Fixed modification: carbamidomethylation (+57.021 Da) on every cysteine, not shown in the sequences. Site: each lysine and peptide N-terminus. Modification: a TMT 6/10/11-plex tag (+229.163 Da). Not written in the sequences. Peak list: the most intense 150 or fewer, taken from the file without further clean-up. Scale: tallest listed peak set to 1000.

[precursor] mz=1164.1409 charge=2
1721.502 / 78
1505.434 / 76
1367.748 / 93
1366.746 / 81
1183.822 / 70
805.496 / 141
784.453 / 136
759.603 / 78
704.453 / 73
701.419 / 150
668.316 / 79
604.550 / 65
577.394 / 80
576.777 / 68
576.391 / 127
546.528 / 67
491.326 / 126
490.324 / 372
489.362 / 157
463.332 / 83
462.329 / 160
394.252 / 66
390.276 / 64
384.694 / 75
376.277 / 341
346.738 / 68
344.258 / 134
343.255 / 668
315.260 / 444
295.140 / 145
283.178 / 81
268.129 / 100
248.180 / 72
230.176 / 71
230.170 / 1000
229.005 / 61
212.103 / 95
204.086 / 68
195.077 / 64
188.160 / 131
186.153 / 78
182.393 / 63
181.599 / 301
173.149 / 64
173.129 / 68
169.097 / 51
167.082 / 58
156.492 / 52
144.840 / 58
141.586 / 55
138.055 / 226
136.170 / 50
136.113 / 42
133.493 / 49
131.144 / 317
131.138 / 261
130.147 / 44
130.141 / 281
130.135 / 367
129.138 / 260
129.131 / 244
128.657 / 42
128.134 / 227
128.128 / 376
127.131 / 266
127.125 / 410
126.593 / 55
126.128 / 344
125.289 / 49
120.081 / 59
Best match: LFPNM[Oxidation]LPSTFETQSIK
Posterior probability: 0.99
Molecular formula: C101[13C]8H173N21[15N]2O30S
Error: +1.0 ppm
Explained intensity: 72%
Bonds covered: 9 of 15
Protein match: Mitochondrial proton/calcium exchanger protein (Letm1, Q5XIN6)
Interpreted peaks:
intact tag	230.170
b1	343.255
a1	315.260
reporter	127.125
reporter	128.128
b2	490.324
reporter	130.135
reporter	126.128
y1	376.277
reporter	131.144
reporter	130.141
reporter	127.131
reporter	131.138
reporter	129.138
reporter	129.131
reporter	128.134
a2	462.329
y2	489.362
b4	701.419
y5	805.496
b5-CH4SO	784.453
b1 iso1	344.258
y3	576.391
b2 iso1	491.326
y10 iso1	1367.748
a2 iso1	463.332
y10	1366.746
y3 iso1	577.394
y4	704.453
immonium F	120.081
reporter	130.147

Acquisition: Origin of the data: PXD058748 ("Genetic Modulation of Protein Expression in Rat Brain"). Sample organism: Rattus norvegicus. Sample conditions: material: whole brain. Cleavage enzyme: trypsin. For these measurements the instrument was Orbitrap Fusion and fragmentation was done by HCD.